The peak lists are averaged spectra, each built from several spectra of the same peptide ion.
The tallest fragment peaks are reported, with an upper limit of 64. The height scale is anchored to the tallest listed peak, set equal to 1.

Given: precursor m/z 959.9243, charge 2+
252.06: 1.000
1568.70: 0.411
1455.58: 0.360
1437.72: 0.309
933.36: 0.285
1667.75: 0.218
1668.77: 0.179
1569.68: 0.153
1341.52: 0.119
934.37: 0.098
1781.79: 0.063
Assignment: HNVIDEYDEQSEVADR (prob. 90%)
Explained intensity: 87%
Residues whose order the peaks leave open: D5-D8, E9-R16
Assignments:
b2: 252.06
y8: 933.36
y8 isotope: 934.37
y12: 1455.58
y13: 1568.70
y13 isotope: 1569.68
y14: 1667.75
y14 isotope: 1668.77
y15: 1781.79

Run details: Sample organism: Zea mays. MS/MS fragmentation: HCD. Low-resolution MS/MS; allow 0.5 m/z on fragment masses.